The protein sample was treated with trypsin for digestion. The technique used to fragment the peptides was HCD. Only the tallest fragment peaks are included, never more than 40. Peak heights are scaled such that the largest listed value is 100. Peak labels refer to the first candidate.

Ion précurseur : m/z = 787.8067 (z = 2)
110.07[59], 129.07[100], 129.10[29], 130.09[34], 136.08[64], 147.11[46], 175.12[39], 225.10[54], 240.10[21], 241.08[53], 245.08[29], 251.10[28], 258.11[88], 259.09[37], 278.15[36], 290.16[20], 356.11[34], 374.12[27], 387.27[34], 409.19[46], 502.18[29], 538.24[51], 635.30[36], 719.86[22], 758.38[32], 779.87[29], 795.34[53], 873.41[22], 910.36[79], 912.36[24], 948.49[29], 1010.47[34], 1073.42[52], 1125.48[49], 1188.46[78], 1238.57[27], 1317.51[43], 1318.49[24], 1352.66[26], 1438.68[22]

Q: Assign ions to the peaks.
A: 147.11: y1 +K, 278.15: y2 +M, 409.19: y3 +M, 538.24: y4 +E, 795.34: y6 +EQ, 910.36: y7 +D, 1073.42: y8 +Y, 1188.46: y9 +D, 1317.51: y10 +E, 129.07: b2 +GA, 258.11: b3 +E, 502.18: b5 +ED, 129.10: y1-H2O, 130.09: y1-NH3, 240.10: b3-H2O, 241.08: internal EE-H2O, 245.08: internal ED, 259.09: internal EE, 356.11: internal EED-H2O, 374.12: internal EED, 136.08: imm(Y)

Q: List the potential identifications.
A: GAEEDYDEQEMMK
Confidence: 99%

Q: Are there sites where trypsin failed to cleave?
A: Missed cleavages: none.

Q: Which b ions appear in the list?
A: b2, b3 and b5.

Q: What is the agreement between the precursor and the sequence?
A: The mass error is +4.8 ppm, as the calculated m/z is 787.8029.